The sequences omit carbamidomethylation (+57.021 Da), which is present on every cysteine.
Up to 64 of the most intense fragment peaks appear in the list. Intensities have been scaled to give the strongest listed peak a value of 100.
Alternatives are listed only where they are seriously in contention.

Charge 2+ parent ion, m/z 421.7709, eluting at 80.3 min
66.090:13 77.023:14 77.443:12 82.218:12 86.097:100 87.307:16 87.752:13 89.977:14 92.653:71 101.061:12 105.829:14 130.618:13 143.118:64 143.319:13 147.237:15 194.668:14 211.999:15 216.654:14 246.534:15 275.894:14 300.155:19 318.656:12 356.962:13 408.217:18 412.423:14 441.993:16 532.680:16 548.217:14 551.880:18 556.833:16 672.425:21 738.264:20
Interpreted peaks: {"y6": 672.425, "b3 +VAE": 300.155, "a2": 143.118, "L/I immonium": 86.097}
Candidate: VAELLGIK (90%)
Mods: none | Cleavages seen: 2 of 7 | Source protein: FERM domain containing 1 (FRMD1, A0A671X5V0) | Taxon: Sparus aurata | Observed mass: 841.527 Da | Residues whose order the peaks leave open: V1-A2, L4-K8

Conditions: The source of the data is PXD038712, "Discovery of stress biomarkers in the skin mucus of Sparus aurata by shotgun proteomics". Derived from Sparus aurata. The sample: material: skin mucus; treatment: hypoxia. Cleavage enzyme: trypsin. Instrument used: Q Exactive.